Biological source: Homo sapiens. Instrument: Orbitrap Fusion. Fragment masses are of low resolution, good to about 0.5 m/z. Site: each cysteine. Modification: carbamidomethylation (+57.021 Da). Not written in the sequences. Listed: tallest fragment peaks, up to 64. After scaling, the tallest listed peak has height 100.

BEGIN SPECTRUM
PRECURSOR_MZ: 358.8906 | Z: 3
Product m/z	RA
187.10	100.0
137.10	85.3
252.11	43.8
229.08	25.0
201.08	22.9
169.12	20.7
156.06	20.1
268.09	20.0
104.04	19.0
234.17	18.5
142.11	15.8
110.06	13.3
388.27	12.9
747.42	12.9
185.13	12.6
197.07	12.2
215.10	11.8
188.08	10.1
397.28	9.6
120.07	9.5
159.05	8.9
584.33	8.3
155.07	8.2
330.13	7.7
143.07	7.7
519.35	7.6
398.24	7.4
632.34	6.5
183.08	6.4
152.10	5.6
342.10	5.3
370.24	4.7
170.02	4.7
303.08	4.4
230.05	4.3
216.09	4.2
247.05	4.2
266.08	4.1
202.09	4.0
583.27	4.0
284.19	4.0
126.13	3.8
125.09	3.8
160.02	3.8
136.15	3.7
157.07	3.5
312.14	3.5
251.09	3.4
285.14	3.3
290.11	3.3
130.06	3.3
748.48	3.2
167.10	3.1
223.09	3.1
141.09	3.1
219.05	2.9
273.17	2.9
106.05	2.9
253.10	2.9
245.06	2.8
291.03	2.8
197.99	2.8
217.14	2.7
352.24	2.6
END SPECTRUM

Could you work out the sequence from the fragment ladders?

Neutral precursor mass: 1073.650 Da, from m/z 358.8906 at charge 3+.

y series, C-terminal residue first, counted from water plus a proton (19.018):
y ion 155.07: +136.05 = a gap, left open
y ion 252.11: +97.04 = P
y ion 388.27: +136.16 = a gap, left open
y ion 519.35: +131.08 = M
y ion 632.34: +112.99 = L/I
y ion 747.42: +115.08 = D
From the last y ion to the intact peptide (MH+): 327.24 = a gap, left open

Putting the steps together: <gap 327.24>DLM<gap 136.16>P<gap 136.05>. This is not a full sequence. L stands for leucine or isoleucine, which have the same mass.

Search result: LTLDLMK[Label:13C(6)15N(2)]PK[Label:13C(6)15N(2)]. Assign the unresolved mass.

327.24 = LTL (calculated 327.216)
136.16 = K[Label:13C(6)15N(2)] (calculated 136.109)
136.05 = K[Label:13C(6)15N(2)] (calculated 136.109)
The peptide's calculated mass is 1073.649 Da.

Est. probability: 99%
Fragment ions: [(187.10, "a2+"), (137.10, "y1-H2O+"), (252.11, "y2+"), (104.04, "immonium M"), (234.17, "y2-H2O+"), (388.27, "y3+"), (747.42, "y6+"), (197.07, "b2-H2O+"), (215.10, "b2+"), (155.07, "y1+"), (519.35, "y4+"), (632.34, "y5+"), (370.24, "y3-H2O+"), (748.48, "y6+ 13C")]